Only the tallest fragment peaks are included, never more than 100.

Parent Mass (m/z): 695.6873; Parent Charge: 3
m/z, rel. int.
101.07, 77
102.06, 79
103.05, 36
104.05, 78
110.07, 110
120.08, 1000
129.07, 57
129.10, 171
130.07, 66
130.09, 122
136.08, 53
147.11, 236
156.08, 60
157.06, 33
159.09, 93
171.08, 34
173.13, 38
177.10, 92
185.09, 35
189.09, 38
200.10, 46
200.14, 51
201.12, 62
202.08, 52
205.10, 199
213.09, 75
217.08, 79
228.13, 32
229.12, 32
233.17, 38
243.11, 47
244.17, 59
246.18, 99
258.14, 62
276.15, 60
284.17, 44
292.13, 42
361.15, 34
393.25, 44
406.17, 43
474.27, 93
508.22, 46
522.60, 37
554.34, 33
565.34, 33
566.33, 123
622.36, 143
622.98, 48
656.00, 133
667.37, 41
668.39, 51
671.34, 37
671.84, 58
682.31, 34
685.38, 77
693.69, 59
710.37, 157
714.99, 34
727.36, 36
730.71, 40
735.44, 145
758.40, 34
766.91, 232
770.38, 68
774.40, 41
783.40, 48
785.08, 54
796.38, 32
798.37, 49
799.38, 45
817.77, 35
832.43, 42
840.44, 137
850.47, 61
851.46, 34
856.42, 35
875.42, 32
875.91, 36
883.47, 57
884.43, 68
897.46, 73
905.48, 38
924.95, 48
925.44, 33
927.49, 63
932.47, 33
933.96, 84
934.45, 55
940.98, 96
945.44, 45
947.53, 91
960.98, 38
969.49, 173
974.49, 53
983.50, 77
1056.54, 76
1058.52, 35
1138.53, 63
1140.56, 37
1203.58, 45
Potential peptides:
1. FGSNFLSRDNPDLGTAFVK (99%)
Modifications: none; Theoretical neutral mass: 2084.0327 Da; Explained intensity: 52%; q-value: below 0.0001; Protein: Arf-GAP with SH3 domain, ANK repeat and PH domain-containing protein 1 (Asap1, Q9QWY8); Location: 102-120; Species: Mus musculus; Observed mass: 2084.040 Da
Peak annotations: immonium F (120.08); y1-H2O (129.10); y1-NH3 (130.09); y1 (147.11); int(LS-CO) (173.13); a2 (177.10); int(PD-CO) (185.09); int(LS) (201.12); int(SN) (202.08); b2 (205.10); int(PD) (213.09); int(DL) (229.12); y2 (246.18); b3 (292.13); y3 (393.25); b4 (406.17); y9^2 (474.27); y5 (565.34); y6 (622.36); y13^2 (710.37); y7 (735.44); y14-NH3^2 (758.40); y14^2 (766.91); y15^2 (840.44); y8 (850.47); y16^2 (897.46); y17-NH3^2 (932.47); y17^2 (940.98); y9 (947.53); b18-H2O^2 (960.98); y18^2 (969.49); b10 (1138.53)

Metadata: Material from Mus musculus was analysed. Experimental condition: strain: C57BL/10J; extract: SDS lysate, MED FASP LysC and trypsin digest. Protease for the digest: trypsin. Instrument: Q Exactive HF; fragmentation: HCD.